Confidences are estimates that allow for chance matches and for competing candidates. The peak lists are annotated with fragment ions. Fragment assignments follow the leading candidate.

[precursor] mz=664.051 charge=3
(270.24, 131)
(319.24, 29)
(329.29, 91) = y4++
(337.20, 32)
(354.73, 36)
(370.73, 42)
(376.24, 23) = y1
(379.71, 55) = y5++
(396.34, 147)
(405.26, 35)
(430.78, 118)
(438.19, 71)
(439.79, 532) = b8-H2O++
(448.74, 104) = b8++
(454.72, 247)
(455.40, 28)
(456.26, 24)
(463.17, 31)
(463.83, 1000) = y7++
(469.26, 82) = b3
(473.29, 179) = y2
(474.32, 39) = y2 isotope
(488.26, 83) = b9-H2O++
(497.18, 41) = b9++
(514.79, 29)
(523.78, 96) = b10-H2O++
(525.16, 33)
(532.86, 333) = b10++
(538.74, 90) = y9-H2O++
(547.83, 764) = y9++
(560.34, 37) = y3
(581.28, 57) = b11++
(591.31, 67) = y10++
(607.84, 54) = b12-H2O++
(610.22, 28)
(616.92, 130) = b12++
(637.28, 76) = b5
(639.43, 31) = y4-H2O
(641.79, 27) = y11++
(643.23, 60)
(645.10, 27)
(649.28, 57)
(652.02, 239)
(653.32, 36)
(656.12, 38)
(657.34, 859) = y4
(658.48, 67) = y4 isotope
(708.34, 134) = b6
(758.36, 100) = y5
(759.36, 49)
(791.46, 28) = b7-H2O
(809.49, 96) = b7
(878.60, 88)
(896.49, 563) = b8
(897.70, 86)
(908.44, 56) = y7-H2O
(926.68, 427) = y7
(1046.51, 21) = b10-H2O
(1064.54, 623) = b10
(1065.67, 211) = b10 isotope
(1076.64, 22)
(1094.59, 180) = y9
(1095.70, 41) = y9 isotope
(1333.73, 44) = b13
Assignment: (tmt)-APAPAATSPAPATPSPK(tmt) 0.99
Elemental formula: C84[13C]8H150N20[15N]2O26 | Monoisotopic mass: 1989.1301 Da | Explained intensity: 81% | Backbone bonds with an ion: 13 of 16 | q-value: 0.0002 | Residues whose order the peaks leave open: A1-A3, P4-A5

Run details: Origin (species): Paratrimastix pyriformis. Sample conditions: material: cells; tmt channels: differential centrifugation subcellular fractions (LOPIT). enzyme=trypsin. Spectra were acquired by CID fragmentation; the instrument was Orbitrap Fusion. Fragment m/z values are accurate only to about 0.5.